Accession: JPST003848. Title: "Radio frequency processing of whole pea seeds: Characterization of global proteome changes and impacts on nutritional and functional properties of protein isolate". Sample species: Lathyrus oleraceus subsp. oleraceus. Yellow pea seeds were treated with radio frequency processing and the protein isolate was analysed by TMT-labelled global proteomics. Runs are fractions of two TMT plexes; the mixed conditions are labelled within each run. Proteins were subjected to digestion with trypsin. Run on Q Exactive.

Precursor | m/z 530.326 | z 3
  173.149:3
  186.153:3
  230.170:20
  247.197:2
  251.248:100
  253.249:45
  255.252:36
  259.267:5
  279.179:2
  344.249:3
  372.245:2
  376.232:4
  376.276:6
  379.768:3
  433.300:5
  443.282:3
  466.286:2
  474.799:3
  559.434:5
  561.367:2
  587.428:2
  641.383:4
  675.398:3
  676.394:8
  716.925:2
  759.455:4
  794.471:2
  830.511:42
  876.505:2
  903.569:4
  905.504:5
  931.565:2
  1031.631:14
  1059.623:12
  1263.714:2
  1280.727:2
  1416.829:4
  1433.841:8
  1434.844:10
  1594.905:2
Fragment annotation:
whole tag	230.170
y1	376.276
y2	433.300
b4++	466.286
a1	559.434
b1	587.428
y4-NH3	641.383
y5	759.455
b3	830.511
a4	903.569
b4	931.565
a5	1031.631
b5	1059.623
First choice: (tmt)-K(tmt)QDTQPGK(tmt) (confident)
Molecular formula: C61[13C]12H124N15[15N]3O20 | Matched intensity: 31% | Bond coverage: 6 of 7 | Precursor neutral mass: 1587.956 Da | Cleavage: one end was not made by the enzyme | Order not fixed by the main ion series: Q2-D3